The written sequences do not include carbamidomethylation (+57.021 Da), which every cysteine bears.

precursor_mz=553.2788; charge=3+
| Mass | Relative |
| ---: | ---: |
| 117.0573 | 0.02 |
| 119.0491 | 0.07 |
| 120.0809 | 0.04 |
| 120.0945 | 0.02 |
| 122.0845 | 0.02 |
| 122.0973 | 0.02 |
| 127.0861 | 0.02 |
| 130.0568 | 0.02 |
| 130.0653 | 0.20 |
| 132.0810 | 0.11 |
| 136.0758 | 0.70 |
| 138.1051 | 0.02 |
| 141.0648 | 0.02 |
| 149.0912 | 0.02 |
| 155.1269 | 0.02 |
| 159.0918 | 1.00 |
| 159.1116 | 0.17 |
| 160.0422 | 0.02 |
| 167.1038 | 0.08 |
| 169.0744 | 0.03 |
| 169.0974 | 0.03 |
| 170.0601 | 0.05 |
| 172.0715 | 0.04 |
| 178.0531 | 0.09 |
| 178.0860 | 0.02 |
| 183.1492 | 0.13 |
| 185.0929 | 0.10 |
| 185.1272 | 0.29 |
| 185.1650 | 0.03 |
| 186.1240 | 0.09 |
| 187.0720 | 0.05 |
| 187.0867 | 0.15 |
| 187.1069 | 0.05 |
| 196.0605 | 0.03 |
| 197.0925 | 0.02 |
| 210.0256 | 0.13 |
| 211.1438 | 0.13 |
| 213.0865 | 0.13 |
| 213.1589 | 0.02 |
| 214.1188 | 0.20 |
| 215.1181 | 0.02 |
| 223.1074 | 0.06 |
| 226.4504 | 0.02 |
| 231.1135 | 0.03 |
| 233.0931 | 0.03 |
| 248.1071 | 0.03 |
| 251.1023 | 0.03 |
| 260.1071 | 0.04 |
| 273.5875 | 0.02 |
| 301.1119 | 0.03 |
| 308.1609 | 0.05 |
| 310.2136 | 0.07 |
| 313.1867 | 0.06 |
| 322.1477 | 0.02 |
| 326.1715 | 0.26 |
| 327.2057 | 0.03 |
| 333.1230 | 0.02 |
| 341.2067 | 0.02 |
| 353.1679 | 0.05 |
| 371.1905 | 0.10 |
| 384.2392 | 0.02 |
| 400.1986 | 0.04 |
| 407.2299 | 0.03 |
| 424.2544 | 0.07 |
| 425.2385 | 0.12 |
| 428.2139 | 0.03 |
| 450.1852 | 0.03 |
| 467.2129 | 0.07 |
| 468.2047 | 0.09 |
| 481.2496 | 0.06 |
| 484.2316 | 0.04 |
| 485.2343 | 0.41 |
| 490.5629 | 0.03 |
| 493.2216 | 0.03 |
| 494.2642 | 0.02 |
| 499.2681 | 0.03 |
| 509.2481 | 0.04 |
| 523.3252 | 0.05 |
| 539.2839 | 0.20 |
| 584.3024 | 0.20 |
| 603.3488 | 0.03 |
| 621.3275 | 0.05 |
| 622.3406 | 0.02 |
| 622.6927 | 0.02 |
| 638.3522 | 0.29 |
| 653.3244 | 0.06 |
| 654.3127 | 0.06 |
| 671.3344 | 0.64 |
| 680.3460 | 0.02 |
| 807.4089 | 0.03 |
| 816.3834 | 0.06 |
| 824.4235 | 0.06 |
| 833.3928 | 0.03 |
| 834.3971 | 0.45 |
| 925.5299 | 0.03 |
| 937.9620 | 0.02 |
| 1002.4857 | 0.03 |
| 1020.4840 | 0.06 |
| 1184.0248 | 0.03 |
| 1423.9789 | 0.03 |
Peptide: DPIVNVWYSVNGER(+10) (prob. 99%)
PTMs: a heavy SILAC label on R14; Theoretical neutral mass: 1656.8135 Da; Precursor mass error: +0.6 ppm; Backbone bonds with an ion: 11 of 13; Species: Homo sapiens
Fragment annotation: 136.0758: immonium Y; 159.0918: immonium W; 159.1116: internal SV-CO; 169.0974: internal SV-H2O; 172.0715: internal NG; 183.1492: internal PI-CO; 185.0929: a2; 185.1272: y1; 185.1650: internal IV-CO; 186.1240: internal VN-CO; 187.0720: internal GE; 187.1069: internal SV; 211.1438: internal PI; 213.0865: b2; 213.1589: internal IV; 214.1188: internal VN; 223.1074: internal YS-CO; 233.0931: internal YS-H2O; 251.1023: internal YS; 301.1119: internal NGE; 308.1609: b3-H2O; 310.2136: internal PIV; 313.1867: internal VNV; 326.1715: b3; 371.1905: y3; 400.1986: internal NVW; 407.2299: b4-H2O; 424.2544: internal PIVN; 425.2385: b4; 468.2047: y4-NH3; 485.2343: y4; 499.2681: internal VNVW; 523.3252: internal PIVNV; 539.2839: b5; 584.3024: y5; 621.3275: b6-NH3; 638.3522: b6; 653.3244: y6-H2O; 654.3127: y6-NH3; 671.3344: y6; 807.4089: b7-NH3; 816.3834: y7-H2O; 824.4235: b7; 834.3971: y7; 1020.4840: y8

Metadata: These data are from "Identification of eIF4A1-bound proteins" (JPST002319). The sample comes from Homo sapiens. Sample conditions: strain: HEK293; material: cells; extract: streptavidin pulldown; silac mix: light naive cells vs heavy SBP-tagged eIF4A1-expressing cells. The digest was prepared with trypsin. The instrument used was Q Exactive.